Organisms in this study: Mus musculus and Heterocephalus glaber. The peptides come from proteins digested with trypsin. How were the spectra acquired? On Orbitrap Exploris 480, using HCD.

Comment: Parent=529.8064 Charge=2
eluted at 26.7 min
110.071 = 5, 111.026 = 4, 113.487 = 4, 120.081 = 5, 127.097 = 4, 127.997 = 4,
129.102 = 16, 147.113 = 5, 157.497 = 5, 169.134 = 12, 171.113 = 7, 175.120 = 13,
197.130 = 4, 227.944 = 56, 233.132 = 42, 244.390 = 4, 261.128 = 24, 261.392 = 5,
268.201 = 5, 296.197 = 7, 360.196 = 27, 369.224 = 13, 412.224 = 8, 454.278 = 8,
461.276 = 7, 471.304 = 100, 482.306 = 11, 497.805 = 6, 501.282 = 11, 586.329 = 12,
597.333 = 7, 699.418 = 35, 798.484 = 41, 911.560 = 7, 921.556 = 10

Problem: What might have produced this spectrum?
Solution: M(ox)LVIDPAKR
Match probability: 0.99
Alternatives: none close

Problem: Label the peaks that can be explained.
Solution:
  471.304 y4
  233.132 a2
  798.484 y7
  699.418 y6
  360.196 b3
  261.128 b2
  175.120 y1
  586.329 y5
  454.278 y4-NH3
  911.560 y8
  296.197 b3-CH4SO
  497.805 parent-CH4SO 2+
  197.130 b2-CH4SO

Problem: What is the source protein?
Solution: Stress-activated protein kinase JNK (Mapk10, G5C950, Heterocephalus glaber), residues 339 to 347; it is shared, with other genes numbering 1.

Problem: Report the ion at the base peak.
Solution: m/z 471.304 is labelled y4, which refers to the last 4 residues (PAKR), charge 1+.